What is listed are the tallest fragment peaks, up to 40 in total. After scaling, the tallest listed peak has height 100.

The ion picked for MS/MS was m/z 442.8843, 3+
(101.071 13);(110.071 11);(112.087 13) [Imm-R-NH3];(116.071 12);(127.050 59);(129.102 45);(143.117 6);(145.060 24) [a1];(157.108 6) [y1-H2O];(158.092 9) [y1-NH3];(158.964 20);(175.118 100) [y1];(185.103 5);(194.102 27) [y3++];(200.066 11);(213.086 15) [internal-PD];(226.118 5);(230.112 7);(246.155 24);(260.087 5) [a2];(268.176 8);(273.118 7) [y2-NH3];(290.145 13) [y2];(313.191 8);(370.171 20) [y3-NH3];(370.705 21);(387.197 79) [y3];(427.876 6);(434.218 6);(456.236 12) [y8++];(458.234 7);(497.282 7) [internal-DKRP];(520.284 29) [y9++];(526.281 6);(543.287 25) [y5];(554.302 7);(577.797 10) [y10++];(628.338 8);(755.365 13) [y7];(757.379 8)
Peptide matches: {"(cam)-DDKRPDGVPDR": "85%"}
Elemental formula: C53H87N19O21
Monoisotopic mass: 1325.6324 Da
Precursor mass error: -1.0 ppm
Intensity explained: 58%
Stretches of unproven order: P5-D6, G7-V8

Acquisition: The sample was sourced from Rattus norvegicus. The sample: method: nanoLC-MS/MS, data-dependent acquisition, label-free. Peptides were generated by digestion with trypsin.